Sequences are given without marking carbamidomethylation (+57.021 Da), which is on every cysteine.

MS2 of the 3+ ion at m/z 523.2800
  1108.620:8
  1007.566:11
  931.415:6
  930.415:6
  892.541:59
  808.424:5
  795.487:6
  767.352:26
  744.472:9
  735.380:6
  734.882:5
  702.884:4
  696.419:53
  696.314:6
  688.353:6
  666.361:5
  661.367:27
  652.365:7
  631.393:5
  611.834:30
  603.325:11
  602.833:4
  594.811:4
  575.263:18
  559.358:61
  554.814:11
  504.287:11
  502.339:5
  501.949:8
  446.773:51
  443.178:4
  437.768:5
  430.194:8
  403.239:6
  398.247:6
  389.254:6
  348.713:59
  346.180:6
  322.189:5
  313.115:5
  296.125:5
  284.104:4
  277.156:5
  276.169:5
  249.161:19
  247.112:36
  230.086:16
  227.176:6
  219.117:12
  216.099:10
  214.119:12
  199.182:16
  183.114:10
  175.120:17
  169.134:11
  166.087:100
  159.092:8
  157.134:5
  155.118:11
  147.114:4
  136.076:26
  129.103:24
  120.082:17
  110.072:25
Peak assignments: y1 at 175.12, y2 at 276.17, y3 at 389.25, y4 at 502.34, y5 at 559.36, y6 at 696.42, y6++ at 348.71, y7 at 795.49, y7++ at 398.25, y8 at 892.54, y8++ at 446.77, y9 at 1007.57, y9++ at 504.29, y10 at 1108.62, y10++ at 554.81, y11++ at 611.83, y12++ at 661.37, y13++ at 734.88, b2 at 247.11, b3 at 346.18, y8-H2O++ at 437.77, y11-H2O++ at 602.83, y11-NH3++ at 603.33, y12-H2O++ at 652.37, y13-CH4SO++ at 702.88, b2-CH4SO at 183.11, b8-CH4SO at 808.42, b13-H2O++ at 688.35, a2 at 219.12, parent-CH4SO+++ at 501.95, internal-LL-CO at 199.18, internal-VN at 214.12, internal-NT at 216.10, internal-LL at 227.18, internal-VNTD at 430.19, Imm-H at 110.07, y13++ iso1 at 735.38
Candidate sequences:
1. VM[Oxidation]VNTDPVHGLLTR (0.90)
Mods: oxidation on M2; Molecular formula: C67H114N20O21S; Precursor mass error: -0.4 ppm; Backbone bonds with an ion: 13 of 13; Source protein: KN motif and ankyrin repeat domain-containing protein 4 (KANK4, Q5T7N3); Location: 412-425; Protein's organism: Homo sapiens

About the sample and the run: The sample comes from Homo sapiens. Fragmented using HCD.